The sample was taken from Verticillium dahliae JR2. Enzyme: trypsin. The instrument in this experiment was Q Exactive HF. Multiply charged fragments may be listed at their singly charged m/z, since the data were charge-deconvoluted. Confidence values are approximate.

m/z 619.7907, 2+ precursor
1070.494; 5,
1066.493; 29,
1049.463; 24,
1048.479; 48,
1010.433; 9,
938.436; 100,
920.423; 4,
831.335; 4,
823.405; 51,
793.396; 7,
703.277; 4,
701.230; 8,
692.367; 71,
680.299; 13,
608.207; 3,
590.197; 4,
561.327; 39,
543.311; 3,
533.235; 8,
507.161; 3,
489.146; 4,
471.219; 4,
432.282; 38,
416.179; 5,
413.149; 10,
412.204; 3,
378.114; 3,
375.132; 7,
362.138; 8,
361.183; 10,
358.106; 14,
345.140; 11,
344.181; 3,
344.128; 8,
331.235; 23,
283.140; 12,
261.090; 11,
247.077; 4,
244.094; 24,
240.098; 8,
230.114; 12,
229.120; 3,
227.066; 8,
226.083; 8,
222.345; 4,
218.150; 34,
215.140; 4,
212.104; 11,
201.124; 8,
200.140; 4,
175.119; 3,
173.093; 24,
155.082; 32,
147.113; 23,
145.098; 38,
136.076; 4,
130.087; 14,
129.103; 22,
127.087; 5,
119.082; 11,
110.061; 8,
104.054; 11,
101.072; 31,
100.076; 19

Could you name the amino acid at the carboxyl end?
K = lysine.

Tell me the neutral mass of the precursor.
Neutral mass = 2 × (m/z − 1.00728) = 1237.567 Da.

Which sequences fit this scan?
ATQDMMETLAK
Probability: 99%

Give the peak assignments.
y1 (147.113) | y2 (218.150) | y3 (331.235) | y4 (432.282) | y5 (561.327) | y6 (692.367) | y7 (823.405) | y7++ (412.204) | y8 (938.436) | y9 (1066.493) | b2 (173.093) | b4 (416.179) | y1-H2O (129.103) | y1-NH3 (130.087) | y2-H2O (200.140) | y2-NH3 (201.124) | y5-H2O (543.311) | y8-H2O (920.423) | y9-H2O (1048.479) | y9-NH3 (1049.463) | b2-H2O (155.082) | b3-H2O (283.140) | a2 (145.098) | internal TQ-H2O (212.104) | internal TL (215.140) | internal TQ (230.114) | internal QD (244.094) | internal DM (247.077) | internal ME (261.090) | internal MET-H2O (344.128) | internal ETL (344.181) | internal TQD (345.140) | internal MET (362.138) | internal QDM (375.132) | internal DMM (378.114) | internal DMME (507.161) | imm Q (101.072) | imm M (104.054)

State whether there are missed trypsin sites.
It has none.

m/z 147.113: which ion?
Peak at m/z 147.113, assigned y1: the last residue (K), charge 1+.